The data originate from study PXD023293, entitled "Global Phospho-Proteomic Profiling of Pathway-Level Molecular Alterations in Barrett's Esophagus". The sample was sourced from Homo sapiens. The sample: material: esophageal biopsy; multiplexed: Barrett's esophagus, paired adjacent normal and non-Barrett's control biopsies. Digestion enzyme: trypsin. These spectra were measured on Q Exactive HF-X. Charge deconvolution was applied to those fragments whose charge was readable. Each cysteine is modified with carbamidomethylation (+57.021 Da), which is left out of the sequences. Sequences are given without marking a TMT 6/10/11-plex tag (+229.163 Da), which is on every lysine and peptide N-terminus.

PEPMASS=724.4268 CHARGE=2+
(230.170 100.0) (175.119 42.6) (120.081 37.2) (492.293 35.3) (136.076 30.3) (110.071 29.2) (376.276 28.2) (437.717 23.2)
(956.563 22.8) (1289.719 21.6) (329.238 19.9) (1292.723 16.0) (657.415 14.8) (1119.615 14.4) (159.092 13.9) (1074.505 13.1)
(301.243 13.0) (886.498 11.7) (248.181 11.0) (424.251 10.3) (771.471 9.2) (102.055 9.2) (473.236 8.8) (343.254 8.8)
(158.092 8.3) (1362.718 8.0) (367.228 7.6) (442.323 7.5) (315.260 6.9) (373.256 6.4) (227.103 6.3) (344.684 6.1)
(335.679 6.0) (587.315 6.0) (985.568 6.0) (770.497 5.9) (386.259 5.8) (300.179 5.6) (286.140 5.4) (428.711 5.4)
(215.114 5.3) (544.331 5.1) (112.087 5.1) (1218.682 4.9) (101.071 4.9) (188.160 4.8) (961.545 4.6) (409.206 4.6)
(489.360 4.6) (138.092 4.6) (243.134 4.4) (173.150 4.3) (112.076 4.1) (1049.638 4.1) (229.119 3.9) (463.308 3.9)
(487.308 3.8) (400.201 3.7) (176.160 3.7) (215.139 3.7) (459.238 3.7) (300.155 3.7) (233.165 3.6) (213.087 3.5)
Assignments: 175.119 [y1]; 492.293 [y4]; 961.545 [y9]; 1119.615 [y11]; 329.238 [b1]; 386.259 [b2]; 487.308 [b3]; 544.331 [b4]; 657.415 [b5]; 770.497 [b6]; 956.563 [b8]; 158.092 [y1-NH3]; 215.114 [y2-NH3]; 301.243 [a1]; 300.155 [internal LAD]; 112.087 [imm(R-NH3)]; 120.081 [imm(F)]; 230.170 [cleaved tag]
Possible sequences:
1. VGTGLLADFLGR (confident)
Molecular formula: C63[13C]4H111N16[15N]O18; Precursor mass error: -0.5 ppm; Backbone bonds with an ion: 8 of 11; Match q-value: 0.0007; Taxon: Homo sapiens; Measured neutral mass: 1446.839 Da